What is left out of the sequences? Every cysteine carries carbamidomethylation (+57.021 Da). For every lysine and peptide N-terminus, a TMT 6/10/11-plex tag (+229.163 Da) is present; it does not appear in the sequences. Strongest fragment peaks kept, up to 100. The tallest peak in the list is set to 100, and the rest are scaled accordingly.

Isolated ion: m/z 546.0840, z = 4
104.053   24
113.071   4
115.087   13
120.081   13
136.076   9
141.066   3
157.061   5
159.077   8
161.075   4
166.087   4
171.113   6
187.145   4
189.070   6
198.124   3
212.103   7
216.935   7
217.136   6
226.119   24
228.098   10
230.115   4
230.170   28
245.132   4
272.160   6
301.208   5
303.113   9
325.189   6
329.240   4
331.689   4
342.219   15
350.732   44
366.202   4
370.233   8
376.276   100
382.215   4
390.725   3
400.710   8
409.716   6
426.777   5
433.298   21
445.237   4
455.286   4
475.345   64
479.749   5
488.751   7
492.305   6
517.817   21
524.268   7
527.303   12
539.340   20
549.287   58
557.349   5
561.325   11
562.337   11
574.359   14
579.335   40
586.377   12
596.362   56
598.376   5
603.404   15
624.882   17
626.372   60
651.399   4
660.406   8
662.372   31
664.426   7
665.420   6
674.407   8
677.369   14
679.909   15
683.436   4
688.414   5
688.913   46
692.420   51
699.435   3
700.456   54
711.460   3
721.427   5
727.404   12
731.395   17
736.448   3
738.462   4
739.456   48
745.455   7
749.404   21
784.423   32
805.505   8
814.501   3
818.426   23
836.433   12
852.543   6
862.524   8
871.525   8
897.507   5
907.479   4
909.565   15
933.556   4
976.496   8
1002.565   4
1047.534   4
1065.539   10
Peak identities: 136.076: Y immonium, 212.103: int(GAT-H2O), 230.115: int(GAT), 230.170: intact tag, 329.240: b1, 376.276: y1, 433.298: y2, 492.305: b2, 517.817: y5^2, 561.325: b3-H2O, 562.337: y3, 574.359: y6^2, 579.335: b3, 586.377: int(LKD), 624.882: y7^2, 651.399: y8-H2O^2, 660.406: y8^2, 664.426: a4, 674.407: b4-H2O, 677.369: y4, 679.909: y9-H2O^2, 688.913: y9^2, 692.420: b4, 736.448: y10-H2O^2, 745.455: y10^2, 805.505: b5, 862.524: b6, 933.556: b7
Proposed peptide: VYSILGATLKDEGK - very strong
Modifications: only the fixed ones; Formula: C91[13C]12H172N19[15N]3O28; Calculated monoisotopic mass: 2180.3025 Da; Precursor error: +2.0 ppm; Explained intensity: 34%; Organism: Rattus norvegicus; Residues whose order the peaks leave open: none

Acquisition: This one is from Rattus norvegicus. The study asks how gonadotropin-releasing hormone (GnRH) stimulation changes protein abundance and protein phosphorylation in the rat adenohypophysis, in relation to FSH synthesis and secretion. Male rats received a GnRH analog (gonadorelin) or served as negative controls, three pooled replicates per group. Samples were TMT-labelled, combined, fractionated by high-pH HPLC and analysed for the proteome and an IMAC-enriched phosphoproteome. The sample: material: adenohypophysis; multiplexed conditions: negative control and GnRH (gonadorelin) treated. Proteolysis: trypsin. Which instrument and fragmentation? Q Exactive HF and HCD.